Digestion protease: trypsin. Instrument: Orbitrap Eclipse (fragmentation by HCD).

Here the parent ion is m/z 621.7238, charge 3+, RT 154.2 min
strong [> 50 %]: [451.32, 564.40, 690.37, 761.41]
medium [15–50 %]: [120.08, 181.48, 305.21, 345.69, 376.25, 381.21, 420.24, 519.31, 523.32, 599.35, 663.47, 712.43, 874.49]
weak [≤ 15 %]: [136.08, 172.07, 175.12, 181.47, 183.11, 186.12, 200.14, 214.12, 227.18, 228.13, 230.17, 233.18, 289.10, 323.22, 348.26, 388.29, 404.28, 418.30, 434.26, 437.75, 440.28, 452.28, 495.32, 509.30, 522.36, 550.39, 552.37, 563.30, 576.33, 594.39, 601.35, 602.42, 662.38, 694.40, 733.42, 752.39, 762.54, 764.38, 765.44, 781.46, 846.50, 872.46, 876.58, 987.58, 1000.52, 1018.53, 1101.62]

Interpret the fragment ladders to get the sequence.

The precursor's neutral mass is 1862.150 Da, given m/z 621.7238 and charge 3+.

y series | from C-terminus | start H2O + H+ (19.018):
y1 451.32: +432.30 = K(+304.21)
y2 564.40: +113.08 = L/I
y3 663.47: +99.07 = V
y4 762.54: +99.07 = V
y5 876.58: +114.04 = N
MH+ exceeds the last y ion by 986.58, corresponding to residues left unassigned

Series: b; read from: N-terminus; start: a proton (1.007):
b1 420.24: +419.23 = D with the terminal +304.21
b2 519.31: +99.07 = V
b3 576.33: +57.02 = G
b4 690.37: +114.04 = N
b5 761.41: +71.04 = A
b6 874.49: +113.08 = L/I
b7 987.58: +113.09 = L/I
b8 1101.62: +114.04 = N

It matches (tmtpro)-DVGNALLNVVLK(tmtpro), which is 1862.149 Da by calculation. The mass differences alone cannot distinguish L from I.

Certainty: 99%
Fragment matches: {"451.32": "y1", "564.40": "y2", "663.47": "y3", "762.54": "y4", "876.58": "y5", "420.24": "b1", "519.31": "b2", "576.33": "b3", "690.37": "b4", "761.41": "b5", "874.49": "b6", "987.58": "b7", "1101.62": "b8", "662.38": "a4", "733.42": "a5", "846.50": "a6", "172.07": "internal GN", "186.12": "internal NV-28", "200.14": "internal LN-28", "214.12": "internal NV", "227.18": "internal LL", "228.13": "internal LN", "305.21": "cleaved tag"}